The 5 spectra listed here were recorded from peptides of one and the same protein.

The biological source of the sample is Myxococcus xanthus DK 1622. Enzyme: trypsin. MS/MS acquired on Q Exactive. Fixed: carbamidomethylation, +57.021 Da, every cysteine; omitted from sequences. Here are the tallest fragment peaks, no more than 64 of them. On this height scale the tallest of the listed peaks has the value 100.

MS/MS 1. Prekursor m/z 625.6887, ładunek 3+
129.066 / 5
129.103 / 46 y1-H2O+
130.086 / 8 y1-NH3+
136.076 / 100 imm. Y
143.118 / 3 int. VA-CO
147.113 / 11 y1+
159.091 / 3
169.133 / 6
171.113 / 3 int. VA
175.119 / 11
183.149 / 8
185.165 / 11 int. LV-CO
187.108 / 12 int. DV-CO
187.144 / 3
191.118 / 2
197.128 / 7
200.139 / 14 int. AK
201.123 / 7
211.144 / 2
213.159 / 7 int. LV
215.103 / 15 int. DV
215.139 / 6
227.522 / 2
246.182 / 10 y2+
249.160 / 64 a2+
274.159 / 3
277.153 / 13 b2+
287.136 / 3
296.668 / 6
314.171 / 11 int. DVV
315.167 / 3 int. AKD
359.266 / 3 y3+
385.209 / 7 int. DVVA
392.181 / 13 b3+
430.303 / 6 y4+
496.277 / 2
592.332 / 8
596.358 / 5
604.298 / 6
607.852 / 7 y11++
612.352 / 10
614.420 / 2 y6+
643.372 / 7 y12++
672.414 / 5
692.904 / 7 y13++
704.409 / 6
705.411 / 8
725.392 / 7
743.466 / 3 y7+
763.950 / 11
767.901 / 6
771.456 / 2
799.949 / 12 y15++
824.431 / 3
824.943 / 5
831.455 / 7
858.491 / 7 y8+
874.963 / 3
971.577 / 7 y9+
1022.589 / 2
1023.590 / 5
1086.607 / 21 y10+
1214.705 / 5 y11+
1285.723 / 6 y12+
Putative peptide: YLDVVAKDLDEALALVK [99%]

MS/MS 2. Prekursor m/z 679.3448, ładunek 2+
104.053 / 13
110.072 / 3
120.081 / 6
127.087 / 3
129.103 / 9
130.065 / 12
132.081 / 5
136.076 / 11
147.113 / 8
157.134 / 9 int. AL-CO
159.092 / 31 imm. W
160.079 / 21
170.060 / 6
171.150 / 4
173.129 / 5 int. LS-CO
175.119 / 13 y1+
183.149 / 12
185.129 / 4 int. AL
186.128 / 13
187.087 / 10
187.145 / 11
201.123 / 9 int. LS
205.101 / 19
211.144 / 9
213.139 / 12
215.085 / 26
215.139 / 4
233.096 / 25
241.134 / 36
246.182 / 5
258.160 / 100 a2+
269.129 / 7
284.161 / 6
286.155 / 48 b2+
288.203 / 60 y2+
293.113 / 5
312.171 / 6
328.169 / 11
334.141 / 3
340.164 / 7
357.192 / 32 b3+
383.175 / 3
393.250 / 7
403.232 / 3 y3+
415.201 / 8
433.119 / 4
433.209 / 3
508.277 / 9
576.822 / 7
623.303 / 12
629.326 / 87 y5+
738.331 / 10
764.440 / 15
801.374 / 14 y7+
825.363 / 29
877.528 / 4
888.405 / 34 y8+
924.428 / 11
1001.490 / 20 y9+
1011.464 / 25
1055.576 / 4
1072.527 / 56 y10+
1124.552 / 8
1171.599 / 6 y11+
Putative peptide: WVALSGDPEDIR [99%]

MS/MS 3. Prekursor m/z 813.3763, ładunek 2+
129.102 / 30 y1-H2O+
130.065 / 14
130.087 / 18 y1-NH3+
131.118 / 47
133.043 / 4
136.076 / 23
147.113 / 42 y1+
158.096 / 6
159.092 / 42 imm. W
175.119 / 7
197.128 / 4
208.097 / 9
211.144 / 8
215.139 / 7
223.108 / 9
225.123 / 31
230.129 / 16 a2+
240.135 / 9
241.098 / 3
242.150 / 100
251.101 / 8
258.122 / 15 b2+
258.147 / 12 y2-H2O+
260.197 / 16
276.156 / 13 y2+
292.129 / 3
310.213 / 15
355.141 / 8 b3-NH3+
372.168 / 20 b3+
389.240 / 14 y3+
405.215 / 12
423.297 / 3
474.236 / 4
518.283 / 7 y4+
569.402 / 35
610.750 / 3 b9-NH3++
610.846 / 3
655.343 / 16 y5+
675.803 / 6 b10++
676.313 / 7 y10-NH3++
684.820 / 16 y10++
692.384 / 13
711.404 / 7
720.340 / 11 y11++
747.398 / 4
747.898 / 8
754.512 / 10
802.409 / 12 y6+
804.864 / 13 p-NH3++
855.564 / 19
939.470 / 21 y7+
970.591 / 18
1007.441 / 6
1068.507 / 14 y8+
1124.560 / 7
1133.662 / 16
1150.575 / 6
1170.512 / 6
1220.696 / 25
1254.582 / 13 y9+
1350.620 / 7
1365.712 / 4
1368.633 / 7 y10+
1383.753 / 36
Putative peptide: WANWEHFHELEK [99%]
Likely also present: LQYSYDTGKPLVIK, 2+, precursor 812.95. Ions: b2+ 242.150, y2+ 260.197, b3+ 405.215, y5+ 569.402, y8+ 855.564, y9+ 970.591, y10+ 1133.662, y11+ 1220.696, b12+ 1365.712, y12+ 1383.753

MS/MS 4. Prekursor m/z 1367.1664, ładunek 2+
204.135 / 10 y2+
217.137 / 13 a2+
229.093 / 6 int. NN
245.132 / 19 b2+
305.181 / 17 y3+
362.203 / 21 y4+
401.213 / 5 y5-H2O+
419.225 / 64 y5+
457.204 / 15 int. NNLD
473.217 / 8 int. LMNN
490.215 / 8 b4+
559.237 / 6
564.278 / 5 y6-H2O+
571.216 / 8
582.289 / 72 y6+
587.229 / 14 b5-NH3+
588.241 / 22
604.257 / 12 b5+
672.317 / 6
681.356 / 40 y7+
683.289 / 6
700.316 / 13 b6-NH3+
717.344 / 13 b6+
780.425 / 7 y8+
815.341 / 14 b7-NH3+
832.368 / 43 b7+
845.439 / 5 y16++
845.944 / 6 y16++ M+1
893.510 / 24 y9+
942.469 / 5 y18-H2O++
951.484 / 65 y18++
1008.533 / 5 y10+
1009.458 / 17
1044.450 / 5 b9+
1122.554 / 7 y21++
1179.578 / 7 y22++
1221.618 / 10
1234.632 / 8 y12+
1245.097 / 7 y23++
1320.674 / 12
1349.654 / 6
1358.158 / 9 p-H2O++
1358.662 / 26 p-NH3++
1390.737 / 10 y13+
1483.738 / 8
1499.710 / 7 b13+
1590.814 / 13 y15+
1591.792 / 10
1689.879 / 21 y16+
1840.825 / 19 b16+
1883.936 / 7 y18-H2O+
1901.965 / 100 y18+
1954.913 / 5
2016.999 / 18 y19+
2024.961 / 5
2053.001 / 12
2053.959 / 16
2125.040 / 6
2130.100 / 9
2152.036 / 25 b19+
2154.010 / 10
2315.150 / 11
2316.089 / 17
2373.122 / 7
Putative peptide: MLMNNLDPDVAERPEDLVVYGGTGK [99%]

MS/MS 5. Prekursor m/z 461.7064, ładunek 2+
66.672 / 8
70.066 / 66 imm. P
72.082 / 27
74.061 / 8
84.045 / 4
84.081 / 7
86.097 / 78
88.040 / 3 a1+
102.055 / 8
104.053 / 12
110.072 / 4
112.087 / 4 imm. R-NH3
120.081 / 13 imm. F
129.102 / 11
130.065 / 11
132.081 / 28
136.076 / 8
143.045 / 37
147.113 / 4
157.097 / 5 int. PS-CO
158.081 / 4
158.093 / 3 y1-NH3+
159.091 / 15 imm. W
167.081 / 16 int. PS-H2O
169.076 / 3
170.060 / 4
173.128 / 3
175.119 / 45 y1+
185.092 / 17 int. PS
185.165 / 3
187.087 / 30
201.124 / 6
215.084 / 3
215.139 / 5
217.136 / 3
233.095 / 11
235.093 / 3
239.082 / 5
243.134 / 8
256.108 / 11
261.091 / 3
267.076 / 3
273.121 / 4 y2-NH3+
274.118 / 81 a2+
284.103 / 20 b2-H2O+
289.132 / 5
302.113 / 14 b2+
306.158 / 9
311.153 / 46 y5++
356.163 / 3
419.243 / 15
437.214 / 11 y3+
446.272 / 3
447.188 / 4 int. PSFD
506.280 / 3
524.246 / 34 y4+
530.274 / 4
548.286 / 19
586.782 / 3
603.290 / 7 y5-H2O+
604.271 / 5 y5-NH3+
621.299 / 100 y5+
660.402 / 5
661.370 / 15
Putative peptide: DWPSFDR [99%]

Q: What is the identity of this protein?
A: Urocanate hydratase (hutU, Q1D4A7).

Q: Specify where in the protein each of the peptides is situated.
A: MLMNNLDPDVAERPEDLVVYGGTGK (26-50), DWPSFDR (54-60), WANWEHFHELEK (105-116), YLDVVAKDLDEALALVK (205-221), WVALSGDPEDIR (357-368).

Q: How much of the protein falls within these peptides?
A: 13% of the sequence (73 out of 551 residues).